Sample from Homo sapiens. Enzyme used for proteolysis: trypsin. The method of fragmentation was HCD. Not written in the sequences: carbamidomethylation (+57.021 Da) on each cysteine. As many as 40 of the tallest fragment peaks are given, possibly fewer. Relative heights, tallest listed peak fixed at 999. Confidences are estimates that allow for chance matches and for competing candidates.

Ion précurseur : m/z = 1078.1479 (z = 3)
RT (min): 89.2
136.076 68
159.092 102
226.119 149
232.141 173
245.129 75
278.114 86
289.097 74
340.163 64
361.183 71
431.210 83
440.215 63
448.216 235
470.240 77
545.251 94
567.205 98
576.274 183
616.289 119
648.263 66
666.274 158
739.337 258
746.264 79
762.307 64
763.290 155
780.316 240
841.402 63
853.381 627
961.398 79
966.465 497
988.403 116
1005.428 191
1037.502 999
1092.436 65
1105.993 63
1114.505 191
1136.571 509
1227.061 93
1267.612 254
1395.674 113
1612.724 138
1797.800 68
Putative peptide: VDSSNYNPQPFWNAGCQMVALNYQSEGR
Confidence: very strong, 99%
Other possibilities: nothing close
Calculated mass: 3231.4138 Da
Mass error: +2.5 ppm
Intensity explained: 94%
Backbone bonds with an ion: 16 of 27
Source protein: 1-phosphatidylinositol 4,5-bisphosphate phosphodiesterase eta-2 (PLCH2, O75038)
Location: 688-715
Observed mass: 3231.422 Da
Order not fixed by the main ion series: V1-Y6, P8-Q9, P10-W12, N13-A14, G15-C16, G27-R28
Labelled peaks:
imm Y 136.076
imm W 159.092
internal PQ 226.119
y2 232.141
internal PF 245.129
internal NY 278.114
internal CQ 289.097
internal NPQ 340.163
y3 361.183
internal PFW 431.210
y4 448.216
internal PQPF 470.240
internal PFWN 545.251
y5 576.274
internal PFWNA 616.289
b6-H2O 648.263
b6 666.274
y6 739.337
b7-H2O 762.307
b7-NH3 763.290
b7 780.316
y7 853.381
y8 966.465
b9-NH3 988.403
b9 1005.428
y9 1037.502
y19-NH3^2 1105.993
y19^2 1114.505
y10 1136.571
y21^2 1227.061
y11 1267.612
y12 1395.674
y14 1612.724
y16 1797.800